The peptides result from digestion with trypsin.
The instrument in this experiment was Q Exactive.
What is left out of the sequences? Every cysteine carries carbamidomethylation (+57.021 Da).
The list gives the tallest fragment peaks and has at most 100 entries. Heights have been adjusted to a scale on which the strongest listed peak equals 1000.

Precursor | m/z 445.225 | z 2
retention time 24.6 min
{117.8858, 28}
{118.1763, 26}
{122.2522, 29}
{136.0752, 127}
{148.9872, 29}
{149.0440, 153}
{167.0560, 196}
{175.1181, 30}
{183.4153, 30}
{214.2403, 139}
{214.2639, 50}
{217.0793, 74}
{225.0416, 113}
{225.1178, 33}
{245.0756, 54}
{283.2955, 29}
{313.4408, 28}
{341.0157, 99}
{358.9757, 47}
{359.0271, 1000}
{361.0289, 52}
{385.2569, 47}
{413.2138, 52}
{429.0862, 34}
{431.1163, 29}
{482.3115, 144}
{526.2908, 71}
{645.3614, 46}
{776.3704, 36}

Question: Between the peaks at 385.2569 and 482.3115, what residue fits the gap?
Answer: The gap amounts to 97.0546; the matching residue is proline (P) at residue mass 97.0528.

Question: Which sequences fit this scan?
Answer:
1) DEYPPLR (0.99)

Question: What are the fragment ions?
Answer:
imm. Y 136.0752
y1 175.1181
a2 217.0793
b2 245.0756
y3 385.2569
y4 482.3115
y5 645.3614

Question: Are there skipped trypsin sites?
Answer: Missed sites: 0.

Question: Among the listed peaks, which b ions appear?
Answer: b2.

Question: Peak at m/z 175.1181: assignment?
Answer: mz=175.1181; ion=y1; description=the last residue (R), charge 1+